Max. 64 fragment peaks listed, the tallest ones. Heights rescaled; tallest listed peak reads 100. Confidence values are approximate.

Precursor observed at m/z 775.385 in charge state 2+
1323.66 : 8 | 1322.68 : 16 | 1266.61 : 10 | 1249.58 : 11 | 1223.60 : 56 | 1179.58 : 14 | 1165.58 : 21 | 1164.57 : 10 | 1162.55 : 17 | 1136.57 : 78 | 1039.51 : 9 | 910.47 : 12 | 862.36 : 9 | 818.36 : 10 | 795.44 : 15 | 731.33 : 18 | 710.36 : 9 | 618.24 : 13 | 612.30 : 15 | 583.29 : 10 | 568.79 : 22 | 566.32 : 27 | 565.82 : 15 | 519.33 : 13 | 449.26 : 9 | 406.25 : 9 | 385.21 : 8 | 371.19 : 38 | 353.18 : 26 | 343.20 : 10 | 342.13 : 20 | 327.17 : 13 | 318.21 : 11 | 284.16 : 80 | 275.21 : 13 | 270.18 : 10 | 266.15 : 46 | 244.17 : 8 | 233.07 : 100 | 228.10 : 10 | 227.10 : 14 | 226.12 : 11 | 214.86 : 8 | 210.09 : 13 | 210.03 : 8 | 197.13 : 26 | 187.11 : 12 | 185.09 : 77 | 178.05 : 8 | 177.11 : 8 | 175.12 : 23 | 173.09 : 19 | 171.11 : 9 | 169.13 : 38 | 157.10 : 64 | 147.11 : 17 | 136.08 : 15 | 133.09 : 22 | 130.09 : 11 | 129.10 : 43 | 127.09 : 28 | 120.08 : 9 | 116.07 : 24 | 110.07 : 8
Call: [Carbamyl]-SPVSPEDFELMKK (highly likely)
Monoisotopic mass: 1548.7494 Da; Intensity explained: 41%; Bond coverage: 11 of 12; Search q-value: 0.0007; Protein match: Protogloblin ApPgb (NITINOP_1476, A0A0S4KPT6); Organism: Candidatus Nitrospira; Measured neutral mass: 1548.755 Da
Peak labels:
- imm. F, 120.08
- y1-H2O+, 129.10
- y1-NH3+, 130.09
- y1+, 147.11
- b2-H2O+, 210.09
- b2+, 228.10
- int(PVS-H2O), 266.15
- y2+, 275.21
- int(PVS), 284.16
- b3+, 327.17
- int(PED), 342.13
- y3+, 406.25
- y4+, 519.33
- y9++, 568.79
- y10++, 612.30
- int(PEDFE), 618.24
- y12++, 710.36
- int(PEDFEL), 731.33
- y6+, 795.44
- y7+, 910.47
- y8+, 1039.51
- y9+, 1136.57
- y10+, 1223.60
- y11+, 1322.68

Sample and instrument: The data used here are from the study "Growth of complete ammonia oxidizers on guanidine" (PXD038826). In terms of species, the sample is from Candidatus Nitrospira inopinata. Enzyme used for proteolysis: trypsin. The mass spectrometer used was Q Exactive HF, with HCD as the fragmentation method.